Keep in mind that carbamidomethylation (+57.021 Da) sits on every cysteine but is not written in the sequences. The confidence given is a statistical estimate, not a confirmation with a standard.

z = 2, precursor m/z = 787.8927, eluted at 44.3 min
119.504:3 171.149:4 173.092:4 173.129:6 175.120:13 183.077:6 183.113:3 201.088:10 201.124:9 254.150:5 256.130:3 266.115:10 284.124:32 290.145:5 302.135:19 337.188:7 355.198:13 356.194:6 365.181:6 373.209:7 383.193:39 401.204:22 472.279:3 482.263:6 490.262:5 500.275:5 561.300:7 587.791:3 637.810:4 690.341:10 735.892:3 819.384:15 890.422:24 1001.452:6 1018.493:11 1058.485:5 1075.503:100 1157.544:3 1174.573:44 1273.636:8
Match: EATVVGQAEEATVDR - firm
Modifications: none; Elemental formula: C64H107N19O27; Intensity explained: 88%; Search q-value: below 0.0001; Protein match: A-kinase anchor protein 5 (Akap5, D3YVF0); Position in protein: 425-439; Species: Mus musculus; Order not shown by the fragments: E1-A2, T12-V13
Assigned peaks:
| m/z | ion |
|---|---|
| 173.092 | a2 |
| 173.129 | int(TV-CO) |
| 175.120 | y1 |
| 183.077 | b2-H2O |
| 183.113 | int(TV-H2O) |
| 201.088 | b2 |
| 201.124 | int(TV) |
| 284.124 | b3-H2O |
| 290.145 | y2 |
| 302.135 | b3 |
| 356.194 | int(VGQA) |
| 373.209 | a4 |
| 383.193 | b4-H2O |
| 401.204 | b4 |
| 472.279 | a5 |
| 482.263 | b5-H2O |
| 490.262 | y4 |
| 500.275 | b5 |
| 561.300 | y5 |
| 587.791 | y11 2+ |
| 690.341 | y6 |
| 819.384 | y7 |
| 890.422 | y8 |
| 1001.452 | y9-NH3 |
| 1018.493 | y9 |
| 1058.485 | y10-NH3 |
| 1075.503 | y10 |
| 1157.544 | y11-NH3 |
| 1174.573 | y11 |
| 1273.636 | y12 |

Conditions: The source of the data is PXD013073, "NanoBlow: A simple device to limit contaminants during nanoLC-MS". Biological source: Mus musculus. Sample details: material: brain tryptic digest; dose: 100 ng peptide injected. Digested with trypsin. Instrument = Q Exactive; fragmentation = HCD.